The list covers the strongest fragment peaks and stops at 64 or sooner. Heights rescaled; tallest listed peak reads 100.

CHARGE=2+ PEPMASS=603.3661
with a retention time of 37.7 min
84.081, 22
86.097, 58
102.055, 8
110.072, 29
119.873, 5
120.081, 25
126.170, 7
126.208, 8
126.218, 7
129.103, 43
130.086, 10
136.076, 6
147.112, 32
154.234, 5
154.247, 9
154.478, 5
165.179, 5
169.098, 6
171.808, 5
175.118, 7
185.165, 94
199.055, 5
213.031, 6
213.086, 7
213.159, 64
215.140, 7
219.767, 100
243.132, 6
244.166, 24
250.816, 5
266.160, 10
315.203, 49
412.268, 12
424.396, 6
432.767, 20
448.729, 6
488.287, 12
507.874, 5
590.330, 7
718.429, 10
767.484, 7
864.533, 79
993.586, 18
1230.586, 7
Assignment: VLEPIEIHKK
Confidence: near certain
Chemical formula: C56H96N14O15
Mass error: -0.3 ppm
Matched intensity: 61%
Bond coverage: 5 of 9
Protein: Eukaryotic translation initiation factor 3 subunit L (eIF3l, Q9VTU4)
Position in protein: 264-273
Stretches of unproven order: V1-L2, I5-I7, H8-K9
Fragment annotation: 84.081 is immonium K-NH3; 86.097 is immonium L/I; 102.055 is immonium E; 110.072 is immonium H; 129.103 is y1-H2O; 130.086 is y1-NH3; 147.112 is y1; 185.165 is a2; 213.159 is b2; 266.160 is int(HK); 412.268 is y3; 432.767 is y7++; 488.287 is y8-H2O++; 590.330 is int(PIEIH); 718.429 is int(PIEIHK); 767.484 is y6; 864.533 is y7; 993.586 is y8

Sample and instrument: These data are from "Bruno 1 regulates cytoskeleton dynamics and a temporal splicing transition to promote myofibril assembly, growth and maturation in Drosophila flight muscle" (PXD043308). Taxon: Drosophila melanogaster. Experimental condition: material: flight muscle. Enzyme: trypsin. These are HCD spectra acquired on Q Exactive HF.